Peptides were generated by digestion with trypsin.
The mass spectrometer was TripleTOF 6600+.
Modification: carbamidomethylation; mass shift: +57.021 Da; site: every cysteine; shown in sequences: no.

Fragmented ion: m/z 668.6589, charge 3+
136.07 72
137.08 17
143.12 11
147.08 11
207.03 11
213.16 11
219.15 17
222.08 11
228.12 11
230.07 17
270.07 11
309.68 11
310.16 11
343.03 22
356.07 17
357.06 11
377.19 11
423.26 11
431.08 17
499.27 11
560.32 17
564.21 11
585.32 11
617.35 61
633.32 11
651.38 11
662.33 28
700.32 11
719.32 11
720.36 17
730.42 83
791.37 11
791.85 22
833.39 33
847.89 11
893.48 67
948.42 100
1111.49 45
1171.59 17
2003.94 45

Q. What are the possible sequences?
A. RLDNYGNDYYLGHIYK (0.99)

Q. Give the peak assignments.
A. 423.26 -> y(3), 560.32 -> y(4), 617.35 -> y(5), 730.42 -> y(6), 893.48 -> y(7), 1171.59 -> y(9), 499.27 -> b(4), 662.33 -> b(5), 833.39 -> b(7), 948.42 -> b(8), 1111.49 -> b(9), 791.37 -> b(13)++, 847.89 -> b(14)++, 147.08 -> y(2)-NH3++, 136.07 -> imm. Y

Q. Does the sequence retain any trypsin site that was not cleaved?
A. 1 skipped, after R1.

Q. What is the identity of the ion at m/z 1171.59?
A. What appears at m/z 1171.59 is y(9), namely the last 9 residues (DYYLGHIYK), charge 1+.

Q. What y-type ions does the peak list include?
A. y3, y4, y5, y6, y7 and y9.